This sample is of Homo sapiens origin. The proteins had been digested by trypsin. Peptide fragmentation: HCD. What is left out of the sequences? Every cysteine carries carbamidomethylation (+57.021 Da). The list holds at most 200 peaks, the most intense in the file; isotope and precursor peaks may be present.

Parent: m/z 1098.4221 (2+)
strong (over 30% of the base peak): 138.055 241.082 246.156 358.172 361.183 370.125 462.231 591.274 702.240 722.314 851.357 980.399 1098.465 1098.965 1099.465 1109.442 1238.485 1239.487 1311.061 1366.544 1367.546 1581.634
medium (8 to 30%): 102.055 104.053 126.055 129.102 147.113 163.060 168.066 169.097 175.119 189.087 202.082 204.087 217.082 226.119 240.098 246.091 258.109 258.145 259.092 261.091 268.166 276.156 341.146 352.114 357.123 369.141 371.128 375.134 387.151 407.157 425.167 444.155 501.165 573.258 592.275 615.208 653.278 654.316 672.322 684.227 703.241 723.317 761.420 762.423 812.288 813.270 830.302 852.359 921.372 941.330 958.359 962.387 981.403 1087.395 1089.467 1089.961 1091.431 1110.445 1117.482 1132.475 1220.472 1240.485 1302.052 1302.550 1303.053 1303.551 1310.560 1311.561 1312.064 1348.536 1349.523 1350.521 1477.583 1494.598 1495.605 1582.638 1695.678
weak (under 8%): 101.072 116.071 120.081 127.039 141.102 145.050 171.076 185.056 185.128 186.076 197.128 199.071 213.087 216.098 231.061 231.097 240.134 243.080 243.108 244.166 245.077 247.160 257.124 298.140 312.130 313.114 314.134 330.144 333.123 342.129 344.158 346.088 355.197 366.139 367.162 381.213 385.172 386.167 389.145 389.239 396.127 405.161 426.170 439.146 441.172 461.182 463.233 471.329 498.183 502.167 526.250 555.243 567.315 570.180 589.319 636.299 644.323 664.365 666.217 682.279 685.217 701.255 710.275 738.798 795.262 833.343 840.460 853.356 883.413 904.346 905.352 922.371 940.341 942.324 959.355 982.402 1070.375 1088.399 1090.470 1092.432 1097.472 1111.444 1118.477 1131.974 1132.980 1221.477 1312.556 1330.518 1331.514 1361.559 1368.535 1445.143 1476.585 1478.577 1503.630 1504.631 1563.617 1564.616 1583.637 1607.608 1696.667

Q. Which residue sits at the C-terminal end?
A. R = arginine.

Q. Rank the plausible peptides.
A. (pyro)-QEEMNSQQEEEEMETDAR, 99%

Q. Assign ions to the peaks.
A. 101.072 Q immonium, 102.055 E immonium, 104.053 M immonium, 175.119 y1, 189.087 int. TD-CO, 199.071 int. TD-H2O, 202.082 int. NS, 213.087 a2, 216.098 int. SQ, 217.082 int. TD, 231.097 int. ET, 240.098 int. QE-H2O, 241.082 b2, 243.080 int. EM-H2O, 246.091 int. MN, 246.156 y2, 247.160 y2 M+1, 257.124 int. QQ, 258.109 int. QE, 259.092 int. EE, 261.091 int. EM, 312.130 int. NSQ-H2O, 330.144 int. NSQ, 333.123 int. MNS, 342.129 a3, 344.158 y3-NH3, 352.114 b3-H2O, 357.123 int. EMN-H2O, 361.183 y3, 369.141 int. QEE-H2O, 370.125 b3, 371.128 b3 M+1, 375.134 int. EMN, 386.167 int. QQE, 387.151 int. QEE, 461.182 int. MNSQ, 462.231 y4, 463.233 y4 M+1, 501.165 b4, 502.167 b4 M+1, 573.258 y5-H2O, 591.274 y5, 592.275 y5 M+1, 615.208 b5, 684.227 b6-H2O, 685.217 b6-NH3, 702.240 b6, 703.241 b6 M+1, 722.314 y6, 723.317 y6 M+1, 738.798 y12-H2O++, 812.288 b7-H2O, 813.270 b7-NH3, 830.302 b7, 833.343 y7-H2O, 851.357 y7, 852.359 y7 M+1, 853.356 y7 M+2, 905.352 y15-NH3++, 940.341 b8-H2O, 941.330 b8-NH3, 958.359 b8, 959.355 b8 M+1, 962.387 y8-H2O, 980.399 y8, 981.403 y8 M+1, 982.402 y8 M+2, 1070.375 b9-NH3, 1087.395 b9, 1088.399 b9 M+1, 1091.431 y9-H2O, 1092.432 y9-H2O M+1, 1109.442 y9, 1110.445 y9 M+1, 1111.444 y9 M+2, 1220.472 y10-H2O, 1221.477 y10-H2O M+1, 1238.485 y10, 1239.487 y10 M+1, 1240.485 y10 M+2, 1348.536 y11-H2O, 1349.523 y11-NH3, 1350.521 y11-NH3 M+1, 1366.544 y11, 1367.546 y11 M+1, 1476.585 y12-H2O, 1477.583 y12-NH3, 1478.577 y12-NH3 M+1, 1494.598 y12, 1495.605 y12 M+1, 1563.617 y13-H2O, 1564.616 y13-NH3, 1581.634 y13, 1582.638 y13 M+1, 1583.637 y13 M+2, 1695.678 y14

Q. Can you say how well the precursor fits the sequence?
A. The m/z calculates to 1098.4206, so the error is +1.4 ppm.

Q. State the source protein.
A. Splicing factor 3B subunit 2 (SF3B2, Q13435), residues 284 to 301.

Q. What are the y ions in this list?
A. y1, y2, y3, y4, y5, y6, y7, y8, y9, y10, y11, y12, y13 and y14.